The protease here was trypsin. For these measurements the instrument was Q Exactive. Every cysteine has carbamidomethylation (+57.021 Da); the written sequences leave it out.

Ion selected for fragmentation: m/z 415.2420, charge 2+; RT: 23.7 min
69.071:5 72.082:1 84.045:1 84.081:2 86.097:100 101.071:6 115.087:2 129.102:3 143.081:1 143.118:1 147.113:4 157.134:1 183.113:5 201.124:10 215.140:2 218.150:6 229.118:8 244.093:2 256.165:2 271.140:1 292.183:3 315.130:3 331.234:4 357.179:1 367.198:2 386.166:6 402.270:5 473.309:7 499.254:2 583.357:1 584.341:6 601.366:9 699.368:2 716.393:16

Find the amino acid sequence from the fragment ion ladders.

With a charge of 2+, the precursor at m/z 415.2420 amounts to 828.469 Da as a neutral molecule.

y series, reading in from the C-terminus, initial value water plus a proton (19.018):
y1 147.113: +128.095 = K
y2 218.150: +71.037 = A
y3 331.234: +113.084 = L/I
y4 402.270: +71.036 = A
y5 473.309: +71.039 = A
y6 601.366: +128.057 = Q
y7 716.393: +115.027 = D
Between the last y ion and the whole peptide (MH+): 113.08 = L/I

b ions read from the N-terminal end; the starting point is a proton (1.007):
b2 229.118: +228.111 = a mass that would fit D + L/I, or E + V, or M + P
b3 357.179: +128.061 = Q
b5 499.254: +142.075 = tentatively A + A
Mass difference, last b ion to MH+ minus H2O: 312.21 = tentatively R + R

For the matched peptide, IDQAALAK, the calculated mass is 828.471 Da. The masses do not tell L from I, so that choice is not read from the ladders.

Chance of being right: 99%
Assignments:
| m/z | ion |
|---|---|
| 84.045 | Q-NH3 immonium |
| 84.081 | K-NH3 immonium |
| 86.097 | L/I immonium |
| 101.071 | Q immonium |
| 115.087 | internal AA-CO |
| 129.102 | y1-H2O |
| 143.081 | internal AA |
| 147.113 | y1 |
| 201.124 | a2 |
| 218.150 | y2 |
| 229.118 | b2 |
| 244.093 | internal DQ |
| 256.165 | internal AAL |
| 271.140 | internal QAA |
| 315.130 | internal DQA |
| 331.234 | y3 |
| 357.179 | b3 |
| 386.166 | internal DQAA |
| 402.270 | y4 |
| 473.309 | y5 |
| 499.254 | b5 |
| 584.341 | y6-NH3 |
| 601.366 | y6 |
| 699.368 | y7-NH3 |
| 716.393 | y7 |